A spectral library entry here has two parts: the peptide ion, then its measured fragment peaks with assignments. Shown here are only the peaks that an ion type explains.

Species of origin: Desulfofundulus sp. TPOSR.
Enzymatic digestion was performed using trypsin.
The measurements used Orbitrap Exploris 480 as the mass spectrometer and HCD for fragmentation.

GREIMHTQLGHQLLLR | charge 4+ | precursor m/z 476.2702
x=101.07 | rel=234 | id=Imm-Q
x=104.05 | rel=70 | id=Imm-M
x=110.07 | rel=1000 | id=Imm-H
x=175.12 | rel=218 | id=y(1)
x=230.11 | rel=82 | id=internal-TQ
x=271.18 | rel=41 | id=y(2)-NH3
x=288.20 | rel=156 | id=y(2)
x=362.68 | rel=138 | id=b(6)++
x=390.25 | rel=53 | id=y(6)++
x=401.29 | rel=438 | id=y(3)
x=413.21 | rel=96 | id=b(7)++
x=420.88 | rel=127 | id=b(11)+++
x=439.26 | rel=52 | id=y(11)+++
x=456.26 | rel=140 | id=b(4)
x=463.57 | rel=167 | id=b(12)+++
x=468.23 | rel=90 | id=b(8)-H2O++
x=471.77 | rel=267 | id=precursor-H2O++++
x=472.02 | rel=584 | id=precursor-NH3++++
x=472.27 | rel=453 | id=precursor-NH3++++ 13C
x=514.37 | rel=595 | id=y(4)
x=524.77 | rel=44 | id=b(9)-H2O++
x=530.82 | rel=116 | id=y(9)-NH3++
x=533.78 | rel=59 | id=b(9)++
x=553.29 | rel=120 | id=b(10)-H2O++
x=559.30 | rel=100 | id=a(5)
x=562.29 | rel=229 | id=b(10)++
x=581.35 | rel=42 | id=y(10)-NH3++
x=587.30 | rel=364 | id=b(5)
x=589.85 | rel=191 | id=y(10)++
x=621.82 | rel=101 | id=b(11)-H2O++
x=625.40 | rel=118 | id=y(5)-NH3
x=630.82 | rel=198 | id=b(11)++
x=642.43 | rel=361 | id=y(5)
x=649.88 | rel=50 | id=y(11)-NH3++
x=658.38 | rel=63 | id=y(11)++
x=724.35 | rel=94 | id=b(6)
x=779.49 | rel=42 | id=y(6)
x=836.51 | rel=88 | id=y(7)
x=949.59 | rel=67 | id=y(8)
x=1123.57 | rel=98 | id=b(10)
How sure: 99%

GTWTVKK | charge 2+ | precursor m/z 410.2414
x=129.10 | rel=518 | id=y(1)-H2O
x=130.09 | rel=151 | id=y(1)-NH3
x=131.08 | rel=552 | id=a(2)
x=141.07 | rel=70 | id=b(2)-H2O
x=147.11 | rel=286 | id=y(1)
x=159.08 | rel=344 | id=b(2)
x=159.09 | rel=732 | id=Imm-W
x=173.13 | rel=32 | id=internal-TV-CO
x=201.12 | rel=20 | id=internal-TV
x=228.17 | rel=123 | id=internal-VK
x=257.20 | rel=60 | id=y(2)-H2O
x=260.14 | rel=100 | id=internal-TW-CO
x=270.13 | rel=82 | id=internal-TW-H2O
x=275.21 | rel=293 | id=y(2)
x=288.14 | rel=90 | id=internal-TW
x=322.20 | rel=31 | id=y(5)-H2O++
x=322.69 | rel=251 | id=y(5)-NH3++
x=327.15 | rel=112 | id=b(3)-H2O
x=329.22 | rel=32 | id=internal-TVK
x=331.21 | rel=314 | id=y(5)++
x=345.16 | rel=25 | id=b(3)
x=369.19 | rel=96 | id=internal-WTV-H2O
x=372.73 | rel=42 | id=y(6)-H2O++
x=374.28 | rel=200 | id=y(3)
x=381.73 | rel=188 | id=y(6)++
x=387.21 | rel=19 | id=internal-WTV
x=401.24 | rel=333 | id=precursor-H2O++
x=428.19 | rel=77 | id=b(4)-H2O
x=446.21 | rel=41 | id=b(4)
x=457.32 | rel=48 | id=y(4)-H2O
x=475.33 | rel=813 | id=y(4)
x=527.26 | rel=59 | id=b(5)-H2O
x=643.40 | rel=129 | id=y(5)-H2O
x=661.41 | rel=1000 | id=y(5)
How sure: 99%

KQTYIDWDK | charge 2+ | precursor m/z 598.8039
x=101.07 | rel=96 | id=Imm-Q
x=101.11 | rel=73 | id=a(1)
x=129.10 | rel=1000 | id=y(1)-H2O
x=130.09 | rel=128 | id=y(1)-NH3
x=136.08 | rel=65 | id=Imm-Y
x=147.11 | rel=262 | id=y(1)
x=159.09 | rel=85 | id=Imm-W
x=239.15 | rel=132 | id=b(2)-H2O
x=240.13 | rel=206 | id=b(2)-NH3
x=257.16 | rel=93 | id=b(2)
x=262.14 | rel=218 | id=y(2)
x=448.22 | rel=323 | id=y(3)
x=525.75 | rel=60 | id=b(8)++
x=563.25 | rel=250 | id=y(4)
x=590.29 | rel=214 | id=precursor-NH3++
x=676.33 | rel=168 | id=y(5)
x=749.39 | rel=150 | id=b(6)
x=940.44 | rel=592 | id=y(7)
x=1033.47 | rel=60 | id=b(8)-NH3
x=1050.49 | rel=160 | id=b(8)
x=1051.48 | rel=266 | id=y(8)-NH3
x=1068.50 | rel=287 | id=y(8)
How sure: 99%